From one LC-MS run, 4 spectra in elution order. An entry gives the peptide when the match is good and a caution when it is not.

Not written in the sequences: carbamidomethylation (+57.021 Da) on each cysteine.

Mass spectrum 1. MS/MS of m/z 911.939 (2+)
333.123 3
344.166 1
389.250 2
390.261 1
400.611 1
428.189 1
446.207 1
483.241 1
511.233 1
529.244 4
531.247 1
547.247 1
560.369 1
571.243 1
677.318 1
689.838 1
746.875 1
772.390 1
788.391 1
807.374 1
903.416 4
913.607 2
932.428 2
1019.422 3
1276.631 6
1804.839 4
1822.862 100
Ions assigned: 1276.631 is y10, 333.123 is b3, 446.207 is b4, 547.247 is b5, 428.189 is b4-H2O, 529.244 is b5-H2O, 903.416 is precursor-NH3^2, 1822.862 is precursor
Candidate: CATITPDEQRVEEFK - low

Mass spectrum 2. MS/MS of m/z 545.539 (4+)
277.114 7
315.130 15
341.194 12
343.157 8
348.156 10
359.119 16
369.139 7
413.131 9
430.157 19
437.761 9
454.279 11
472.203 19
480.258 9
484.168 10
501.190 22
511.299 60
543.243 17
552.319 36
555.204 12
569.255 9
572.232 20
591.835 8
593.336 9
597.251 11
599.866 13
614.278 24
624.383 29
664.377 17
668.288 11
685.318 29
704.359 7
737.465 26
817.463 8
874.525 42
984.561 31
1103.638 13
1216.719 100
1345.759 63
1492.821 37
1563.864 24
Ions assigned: none made
Candidate: unassigned
Some peaks fit a peptide that may have been co-isolated: IDNEAAAFELTQHLIGLGHK (4+, m/z 545.04): 341.194 is y3, 454.279 is y4, 472.203 is b4, 511.299 is y5, 543.243 is b5, 614.278 is b6, 624.383 is y6, 685.318 is b7, 737.465 is y7, 874.525 is y8, 1103.638 is y10, 1216.719 is y11, 1345.759 is y12, 1492.821 is y13, 1563.864 is y14

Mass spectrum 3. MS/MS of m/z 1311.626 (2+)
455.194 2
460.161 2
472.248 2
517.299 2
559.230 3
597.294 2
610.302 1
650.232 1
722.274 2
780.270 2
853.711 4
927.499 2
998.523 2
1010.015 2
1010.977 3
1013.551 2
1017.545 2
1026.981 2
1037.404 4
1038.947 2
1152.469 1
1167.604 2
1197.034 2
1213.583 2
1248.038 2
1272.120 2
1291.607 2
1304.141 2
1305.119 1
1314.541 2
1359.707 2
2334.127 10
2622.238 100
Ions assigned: 517.299 is y5, 722.274 is b7, 1037.404 is b10, 2622.238 is precursor
Candidate: ASM(ox)PGMMDTVLNLGLNDETVEGLAK - very low; alternatively ASMPGMM(ox)DTVLNLGLNDETVEGLAK - very low; alternatively ASMPGM(ox)MDTVLNLGLNDETVEGLAK - very low
The site of the modification is ambiguous.

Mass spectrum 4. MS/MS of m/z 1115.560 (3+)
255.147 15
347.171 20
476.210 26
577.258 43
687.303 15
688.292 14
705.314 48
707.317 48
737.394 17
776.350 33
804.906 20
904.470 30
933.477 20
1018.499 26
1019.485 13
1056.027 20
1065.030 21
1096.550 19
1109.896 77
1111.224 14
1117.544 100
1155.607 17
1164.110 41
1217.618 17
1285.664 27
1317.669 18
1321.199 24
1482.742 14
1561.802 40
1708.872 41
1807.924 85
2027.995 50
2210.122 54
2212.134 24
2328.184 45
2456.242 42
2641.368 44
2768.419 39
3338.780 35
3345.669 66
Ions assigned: 347.171 is y3, 476.210 is y4, 577.258 is y5, 705.314 is y6, 776.350 is y7, 1018.499 is y9, 1117.544 is y10, 1317.669 is y12, 1561.802 is b17, 1708.872 is b18, 1807.924 is b19, 904.470 is b19^2, 2027.995 is b21, 1065.030 is b22^2, 1164.110 is b24^2, 2456.242 is b25, 2768.419 is b28, 687.303 is y6-H2O, 688.292 is y6-NH3, 1056.027 is b22-H2O^2, 2210.122 is b23-H2O, 1155.607 is b24-NH3^2, 1109.896 is precursor-NH3^3
Candidate: TVLAPTSAHGTNPATAAFVGYTVVEIAQTEDGR - high
Modified residues: none; Source protein: Probable glycine dehydrogenase (decarboxylating) subunit 2 (gcvPB, Q9A354); Order not shown by the fragments: T1-A17, G20-Y21, D31-R33

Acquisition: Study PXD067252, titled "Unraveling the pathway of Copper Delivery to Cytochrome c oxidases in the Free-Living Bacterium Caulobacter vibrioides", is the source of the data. Sample organism: Caulobacter vibrioides NA1000. Recorded for this sample: strain: NA1000; material: whole cells. Digestion was done with trypsin. Data acquired on timsTOF Pro.